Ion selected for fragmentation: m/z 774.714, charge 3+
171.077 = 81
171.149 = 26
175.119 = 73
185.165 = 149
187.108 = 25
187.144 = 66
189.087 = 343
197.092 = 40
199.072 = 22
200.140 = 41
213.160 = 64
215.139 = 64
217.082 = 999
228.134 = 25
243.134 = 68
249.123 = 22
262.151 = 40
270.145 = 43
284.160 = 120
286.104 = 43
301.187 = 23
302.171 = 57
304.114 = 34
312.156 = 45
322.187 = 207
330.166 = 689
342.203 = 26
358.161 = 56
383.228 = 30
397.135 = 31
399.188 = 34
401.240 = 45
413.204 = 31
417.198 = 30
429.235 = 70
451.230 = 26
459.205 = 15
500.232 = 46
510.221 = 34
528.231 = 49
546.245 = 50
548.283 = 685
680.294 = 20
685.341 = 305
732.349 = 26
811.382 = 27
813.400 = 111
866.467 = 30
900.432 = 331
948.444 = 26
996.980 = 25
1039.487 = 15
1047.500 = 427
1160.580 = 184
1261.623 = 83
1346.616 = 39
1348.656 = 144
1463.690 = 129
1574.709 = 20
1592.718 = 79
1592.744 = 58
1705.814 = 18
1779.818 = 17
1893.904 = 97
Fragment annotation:
| m/z | ion |
|---|---|
| 175.12 | y1 |
| 322.19 | y2 |
| 451.23 | y3 |
| 548.28 | y4 |
| 685.34 | y5 |
| 813.40 | y6 |
| 900.43 | y7 |
| 1047.50 | y8 |
| 1160.58 | y9 |
| 1261.62 | y10 |
| 1348.66 | y11 |
| 1463.69 | y12 |
| 732.35 | y12^2+ |
| 1592.74 | y13 |
| 1705.81 | y14 |
| 1893.90 | y16 |
| 996.98 | y17^2+ |
| 217.08 | b2 |
| 330.17 | b3 |
| 429.24 | b4 |
| 1574.71 | y13-H2O |
| 199.07 | b2-H2O |
| 312.16 | b3-H2O |
| 189.09 | a2 |
| 302.17 | a3 |
| 401.24 | a4 |
| 185.17 | int LV-CO |
| 187.11 | int VS |
| 187.14 | int TL-CO |
| 213.16 | int LV |
| 215.14 | int TL |
| 243.13 | int EL |
| 286.10 | int DST-H2O |
| 304.11 | int DST |
| 342.20 | int ELV |
| 358.16 | int LED |
| 417.20 | int DSTL |
| 459.21 | int TLED |
Leading candidate: SELVSTLEDSTLFSQHPEFR
Certainty: confident
Modified residues: none
Calculated mass: 2321.1176 Da
Intensity explained: 85%
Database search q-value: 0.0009
Organism: Verticillium dahliae
Observed mass: 2321.120 Da
Peptide ends: one end was not made by the enzyme
Order not fixed by the main ion series: S1-E2, S5-T6

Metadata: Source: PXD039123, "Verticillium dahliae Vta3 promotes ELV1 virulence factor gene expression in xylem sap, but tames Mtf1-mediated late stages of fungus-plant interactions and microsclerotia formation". Sample organism: Verticillium dahliae JR2. Mycelium grown 5 days in potato dextrose medium; protein extraction, GFP-Trap agarose pull-down, chloroform-methanol extraction, trypsin digest with RapiGest, StageTip cleanup; nanoLC-MS/MS on Q Exactive HF (HCD), MaxQuant/Perseus label-free analysis. The sample: strain: JR2; material: mycelium; medium: potato dextrose medium; time: 5 days growth; extract: GFP-Trap pull-down eluate. The proteins had been digested by trypsin. The instrument in this experiment was Q Exactive HF. Fragment peaks have been charge-reduced to 1+ wherever their charge could be determined.